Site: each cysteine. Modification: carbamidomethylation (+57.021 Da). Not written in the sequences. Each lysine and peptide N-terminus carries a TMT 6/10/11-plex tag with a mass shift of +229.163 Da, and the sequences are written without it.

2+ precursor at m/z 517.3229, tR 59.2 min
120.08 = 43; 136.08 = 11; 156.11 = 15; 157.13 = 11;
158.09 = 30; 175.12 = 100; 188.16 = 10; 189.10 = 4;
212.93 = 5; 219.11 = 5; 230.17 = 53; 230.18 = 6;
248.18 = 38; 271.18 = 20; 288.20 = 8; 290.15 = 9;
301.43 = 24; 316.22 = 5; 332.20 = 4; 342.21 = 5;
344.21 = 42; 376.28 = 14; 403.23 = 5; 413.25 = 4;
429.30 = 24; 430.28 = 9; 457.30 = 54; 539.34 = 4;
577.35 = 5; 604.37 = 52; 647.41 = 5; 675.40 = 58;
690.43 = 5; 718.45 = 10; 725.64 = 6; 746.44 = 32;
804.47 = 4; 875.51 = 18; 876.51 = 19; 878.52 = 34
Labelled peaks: 175.12 -> y1, 288.20 -> y2, 430.28 -> y4, 577.35 -> y5, 690.43 -> y6, 344.21 -> b1, 457.30 -> b2, 604.37 -> b3, 675.40 -> b4, 746.44 -> b5, 158.09 -> y1-NH3, 271.18 -> y2-NH3, 342.21 -> y3-NH3, 413.25 -> y4-NH3, 316.22 -> a1, 429.30 -> a2, 647.41 -> a4, 718.45 -> a5, 219.11 -> int. FA, 290.15 -> int. FAA, 332.20 -> int. LFA, 403.23 -> int. LFAA, 120.08 -> imm(F), 230.17 -> cleaved tag
Peptide: NLFAALR [near certain, 99%]
Mods: only the fixed ones
Formula: C45[13C]4H81N12[15N]O11
Theoretical neutral mass: 1032.6283 Da
Cleavages seen: 6 of 6
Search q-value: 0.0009
Protein match: Cilia- and flagella-associated protein 141 (Cfap141, Q9D9D9)
Location: 44-50
Taxon: Mus musculus
Neutral mass: 1032.631 Da
Order not shown by the fragments: none

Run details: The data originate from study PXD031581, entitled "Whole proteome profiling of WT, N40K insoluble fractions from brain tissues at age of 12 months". Material from Mus musculus was analysed. Sample details: run type: fraction series; material: hippocampus; time: 12 months of age; extract: RIPA-insoluble fraction (8 M urea, 2% SDS); tmt mix: wild type and N40K transgenic; fraction: 36. Proteolysis was carried out with trypsin. Recorded with HCD fragmentation (instrument: Q Exactive HF).